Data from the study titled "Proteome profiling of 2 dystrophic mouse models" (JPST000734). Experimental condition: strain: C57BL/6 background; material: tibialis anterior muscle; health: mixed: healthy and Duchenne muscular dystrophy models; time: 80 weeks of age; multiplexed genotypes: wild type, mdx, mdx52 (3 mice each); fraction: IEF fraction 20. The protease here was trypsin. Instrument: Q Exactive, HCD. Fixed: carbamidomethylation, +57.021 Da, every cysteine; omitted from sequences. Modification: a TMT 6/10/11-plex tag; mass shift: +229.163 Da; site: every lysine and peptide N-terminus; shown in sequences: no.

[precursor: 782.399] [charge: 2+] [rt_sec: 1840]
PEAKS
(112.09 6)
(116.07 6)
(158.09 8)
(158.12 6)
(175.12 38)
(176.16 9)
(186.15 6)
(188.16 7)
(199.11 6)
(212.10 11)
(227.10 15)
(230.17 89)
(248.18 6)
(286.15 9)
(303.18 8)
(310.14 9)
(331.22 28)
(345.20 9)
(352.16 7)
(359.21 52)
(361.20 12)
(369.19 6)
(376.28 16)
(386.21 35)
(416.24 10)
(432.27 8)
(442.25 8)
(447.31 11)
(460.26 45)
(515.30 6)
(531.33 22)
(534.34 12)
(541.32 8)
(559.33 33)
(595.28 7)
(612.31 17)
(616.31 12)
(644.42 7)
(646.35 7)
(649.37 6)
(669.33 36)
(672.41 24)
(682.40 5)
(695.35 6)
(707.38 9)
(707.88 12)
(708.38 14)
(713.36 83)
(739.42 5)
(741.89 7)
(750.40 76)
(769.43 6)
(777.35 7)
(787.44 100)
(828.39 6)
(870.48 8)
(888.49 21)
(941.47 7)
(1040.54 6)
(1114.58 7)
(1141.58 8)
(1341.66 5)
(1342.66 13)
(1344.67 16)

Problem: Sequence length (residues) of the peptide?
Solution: A total of 11 residues.

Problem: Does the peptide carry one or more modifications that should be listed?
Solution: Yes, report oxidation on M9.

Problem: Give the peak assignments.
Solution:
787.44: b5
230.17: cleaved tag
713.36: y6-CH4SO
750.40: parent-CH4SO 2+
359.21: b1
460.26: b2
175.12: y1
386.21: y3-CH4SO
559.33: b3
331.22: a1
672.41: b4
531.33: a3
888.49: b6
612.31: y5-CH4SO
286.15: y2-NH3
870.48: b6-H2O
432.27: a2
303.18: y2
541.32: b3-H2O
158.09: y1-NH3
442.25: b2-H2O
1141.58: y10-CH4SO
941.47: y8-CH4SO
644.42: a4
1114.58: b8
777.35: y6
769.43: b5-H2O
112.09: immonium R-NH3
1040.54: y9-CH4SO
828.39: y7-CH4SO

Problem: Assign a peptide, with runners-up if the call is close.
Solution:
1. ETVLDTPEM[Oxidation]QR (firm, 98%)